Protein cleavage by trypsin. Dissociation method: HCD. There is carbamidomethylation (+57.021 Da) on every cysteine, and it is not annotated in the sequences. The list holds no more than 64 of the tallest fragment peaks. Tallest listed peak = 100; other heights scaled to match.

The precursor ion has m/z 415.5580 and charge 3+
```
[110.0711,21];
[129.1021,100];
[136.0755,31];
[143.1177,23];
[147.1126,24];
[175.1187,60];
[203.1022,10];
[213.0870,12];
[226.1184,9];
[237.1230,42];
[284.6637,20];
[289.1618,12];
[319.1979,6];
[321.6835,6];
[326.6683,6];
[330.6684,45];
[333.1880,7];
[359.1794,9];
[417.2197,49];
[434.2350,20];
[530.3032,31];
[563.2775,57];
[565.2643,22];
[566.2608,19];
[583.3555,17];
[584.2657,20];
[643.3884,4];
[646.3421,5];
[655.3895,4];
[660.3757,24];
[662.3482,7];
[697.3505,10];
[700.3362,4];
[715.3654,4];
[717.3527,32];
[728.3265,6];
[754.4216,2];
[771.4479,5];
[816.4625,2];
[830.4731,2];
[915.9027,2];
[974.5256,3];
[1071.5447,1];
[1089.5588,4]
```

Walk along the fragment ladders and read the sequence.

Precursor neutral mass is 1243.652 Da (m/z 415.5580, charge state 3+).

y ions: C-terminus first, starting mass water plus a proton (19.018):
y1 175.1187: +156.1009 = R
y2 289.1618: +114.0431 = N
y3 417.2197: +128.0579 = Q
y4 530.3032: +113.0835 = L/I
y5 643.3884: +113.0852 = L/I
y6 771.4479: +128.0595 = Q
Between the last y ion and the whole peptide (MH+): 473.21 = residues left unassigned

Sequence with mass gaps: {473.21}QLLQNR. L = Leu or Ile.

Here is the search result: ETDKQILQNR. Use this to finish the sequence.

Gap 473.21 -> ETDK (473.212)
Its calculated mass is 1243.652 Da, and the precursor gives 1243.652.

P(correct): 99%
Identified fragments:
* 175.1187 = y1
* 203.1022 = a2
* 213.0870 = b2-H2O
* 289.1618 = y2
* 417.2197 = y3
* 530.3032 = y4
* 584.2657 = b5-H2O
* 643.3884 = y5
* 697.3505 = b6-H2O
* 715.3654 = b6
* 754.4216 = y6-NH3
* 771.4479 = y6